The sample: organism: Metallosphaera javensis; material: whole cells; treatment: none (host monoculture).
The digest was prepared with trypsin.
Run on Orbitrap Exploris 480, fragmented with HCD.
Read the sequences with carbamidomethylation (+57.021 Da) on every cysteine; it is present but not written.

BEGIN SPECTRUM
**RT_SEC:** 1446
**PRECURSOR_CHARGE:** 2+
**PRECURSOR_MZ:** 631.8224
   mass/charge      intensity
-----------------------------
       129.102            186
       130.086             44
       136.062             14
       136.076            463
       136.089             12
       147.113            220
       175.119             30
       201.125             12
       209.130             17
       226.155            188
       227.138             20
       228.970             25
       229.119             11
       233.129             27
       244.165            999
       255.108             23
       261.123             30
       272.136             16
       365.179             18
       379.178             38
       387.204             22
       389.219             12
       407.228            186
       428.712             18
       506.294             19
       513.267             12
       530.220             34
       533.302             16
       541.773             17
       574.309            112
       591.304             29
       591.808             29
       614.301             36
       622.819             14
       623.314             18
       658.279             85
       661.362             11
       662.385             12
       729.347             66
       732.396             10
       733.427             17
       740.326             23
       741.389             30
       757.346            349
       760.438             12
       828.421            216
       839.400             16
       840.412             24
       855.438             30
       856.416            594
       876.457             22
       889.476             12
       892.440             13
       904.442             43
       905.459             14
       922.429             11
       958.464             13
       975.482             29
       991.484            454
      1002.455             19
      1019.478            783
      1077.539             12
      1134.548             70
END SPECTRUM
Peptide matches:
1. DREEAGVVYPK	0.99
Mods: none; Chemical formula: C55H87N15O19; Calculated mass: 1261.6303 Da; Precursor mass error: -0.0 ppm; Share of listed intensity explained: 89%; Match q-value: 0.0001; Precursor neutral mass: 1261.630 Da; Residues the ladder does not order: none
Fragment annotation: 147.113 y(1) | 244.165 y(2) | 407.228 y(3) | 506.294 y(4) | 662.385 y(6) | 733.427 y(7) | 574.309 y(10) 2+ | 272.136 b(2) | 530.220 b(4) | 658.279 b(6) | 757.346 b(7) | 379.178 b(7) 2+ | 856.416 b(8) | 428.712 b(8) 2+ | 1019.478 b(9) | 129.102 y(1)-H2O | 130.086 y(1)-NH3 | 226.155 y(2)-H2O | 227.138 y(2)-NH3 | 389.219 y(3)-H2O | 255.108 b(2)-NH3 | 740.326 b(7)-NH3 | 1002.455 b(9)-NH3 | 729.347 a(7) | 828.421 a(8) | 991.484 a(9) | 622.819 prec-H2O 2+ | 623.314 prec-NH3 2+ | 233.129 internal YP-CO | 261.123 internal YP | 136.076 imm. Y